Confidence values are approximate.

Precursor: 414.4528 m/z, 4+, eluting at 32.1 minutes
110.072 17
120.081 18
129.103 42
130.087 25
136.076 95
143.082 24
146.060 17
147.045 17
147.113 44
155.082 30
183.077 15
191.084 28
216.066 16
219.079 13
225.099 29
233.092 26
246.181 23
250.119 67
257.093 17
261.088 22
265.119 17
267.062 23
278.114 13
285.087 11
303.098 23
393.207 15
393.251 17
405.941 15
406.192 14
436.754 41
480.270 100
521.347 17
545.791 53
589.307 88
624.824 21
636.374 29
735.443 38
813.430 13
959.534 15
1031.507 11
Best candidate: NYEASMSHVDKFVK (prob. 99%)
Elemental formula: C73H111N19O23S | Theoretical neutral mass: 1653.7821 Da | Precursor error: +0.0 ppm | Intensity explained: 75% | From protein: Inositol polyphosphate-5-phosphatase A (INPP5A, Q14642) | Species: Homo sapiens | Observed mass: 1653.782 Da
Fragment matches: 480.27: y8 2+; 136.08: Y immonium; 589.31: y10 2+; 250.12: a2; 545.79: y9 2+; 147.11: y1; 129.10: y1-H2O; 436.75: y7 2+; 735.44: y6; 225.10: SH internal; 636.37: y5; 191.08: SM-CO internal; 130.09: y1-NH3; 246.18: y2; 261.09: b2-NH3; 624.82: y11 2+; 120.08: F immonium; 110.07: H immonium; 521.35: y4; 393.25: y3; 959.53: y8; 393.21: y10 3+; 219.08: SM internal; 278.11: b2

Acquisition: Taxon: Homo sapiens. Digested with trypsin. The method of fragmentation was HCD.